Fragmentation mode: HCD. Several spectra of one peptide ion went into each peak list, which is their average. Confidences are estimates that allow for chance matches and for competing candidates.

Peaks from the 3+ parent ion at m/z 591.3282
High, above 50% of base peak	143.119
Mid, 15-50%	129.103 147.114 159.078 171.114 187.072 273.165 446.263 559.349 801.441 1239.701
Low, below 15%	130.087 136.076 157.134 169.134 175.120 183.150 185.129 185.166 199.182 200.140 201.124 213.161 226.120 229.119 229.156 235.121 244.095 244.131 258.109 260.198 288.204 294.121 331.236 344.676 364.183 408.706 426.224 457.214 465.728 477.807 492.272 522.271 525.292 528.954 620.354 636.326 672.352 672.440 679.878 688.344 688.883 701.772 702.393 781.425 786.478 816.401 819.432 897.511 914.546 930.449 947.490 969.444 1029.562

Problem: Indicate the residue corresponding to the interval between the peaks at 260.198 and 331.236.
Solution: Here the gap is 71.038, a match for alanine (A) with its residue mass of 71.037.

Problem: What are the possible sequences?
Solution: GLPQHPIDQNLIDALK [0.99]

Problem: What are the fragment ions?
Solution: 129.10 is y1-H2O, 130.09 is y1-NH3, 143.12 is a2, 147.11 is y1, 157.13 is int(AL-CO), 159.08 is int(DA-CO), 171.11 is b2, 185.13 is int(AL), 187.07 is int(DA), 201.12 is int(ID-CO), 226.12 is int(PQ), 229.12 is int(ID), 235.12 is int(HP), 244.10 is int(DQ), 260.20 is y2, 331.24 is y3, 446.26 is y4, 559.35 is y5, 620.35 is y11++, 679.88 is y12-H2O++, 688.34 is int(PQHPID), 688.88 is y12++, 786.48 is y7, 801.44 is y14++, 897.51 is y8-NH3, 1029.56 is y9, 1239.70 is y11

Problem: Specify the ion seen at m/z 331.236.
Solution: That peak, m/z 331.236, is y3: the last 3 residues (ALK), charge 1+.

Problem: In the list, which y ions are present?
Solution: y1, y2, y3, y4, y5, y7, y9, y11, y12 and y14.

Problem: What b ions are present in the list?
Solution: b2.